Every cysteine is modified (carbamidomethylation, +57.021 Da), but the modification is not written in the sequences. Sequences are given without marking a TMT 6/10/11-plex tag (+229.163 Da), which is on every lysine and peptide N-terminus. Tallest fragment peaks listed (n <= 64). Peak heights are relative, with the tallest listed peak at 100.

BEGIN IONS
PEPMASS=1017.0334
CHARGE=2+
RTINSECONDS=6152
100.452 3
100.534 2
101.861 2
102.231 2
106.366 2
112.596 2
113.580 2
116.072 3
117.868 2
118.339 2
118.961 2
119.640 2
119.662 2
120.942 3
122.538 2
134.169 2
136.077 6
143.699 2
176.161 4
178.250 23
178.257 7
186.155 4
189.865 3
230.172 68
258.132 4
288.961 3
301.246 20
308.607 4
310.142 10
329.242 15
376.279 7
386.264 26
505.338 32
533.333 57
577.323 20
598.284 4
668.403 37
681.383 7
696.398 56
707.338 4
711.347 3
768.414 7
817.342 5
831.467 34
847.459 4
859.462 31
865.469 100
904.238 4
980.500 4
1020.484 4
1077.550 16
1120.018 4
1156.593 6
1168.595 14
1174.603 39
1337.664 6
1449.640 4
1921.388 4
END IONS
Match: VGFYYPPDPSSW[+31.9898]K
Estimated probability: 0.90
Elemental formula: C92[13C]8H139N17[15N]2O26; Calculated mass: 2032.0348 Da; Mass error: +8.6 ppm; Intensity explained: 83%; Bonds covered: 11 of 12; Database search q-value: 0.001; Taxon: Desulfitobacterium hafniense; Precursor neutral mass: 2032.052 Da; Residues the ladder does not order: S11-W12
Explained peaks: 136.077 [immonium Y]; 230.172 [intact tag]; 301.246 [a(1)]; 310.142 [int PPD]; 329.242 [b(1)]; 376.279 [y(1)]; 386.264 [b(2)]; 505.338 [a(3)]; 533.333 [b(3)]; 577.323 [y(2)-NH3]; 668.403 [a(4)]; 681.383 [y(3)]; 696.398 [b(4)]; 768.414 [y(4)]; 831.467 [a(5)]; 847.459 [y(5)-H2O]; 859.462 [b(5)]; 865.469 [y(5)]; 980.500 [y(6)]; 1077.550 [y(7)]; 1156.593 [y(8)-H2O]; 1168.595 [b(8)]; 1174.603 [y(8)]; 1337.664 [y(9)]

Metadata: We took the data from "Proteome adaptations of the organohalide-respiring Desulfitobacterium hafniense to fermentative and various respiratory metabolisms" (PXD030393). Sampled organism(s): Desulfitobacterium hafniense DCB-2. The sample: strain: DCB-2; material: cells; extract: OFF-Gel peptide fraction; fraction: 06. The peptides come from proteins digested with trypsin. The measurements used Orbitrap Fusion Lumos as the mass spectrometer and HCD for fragmentation.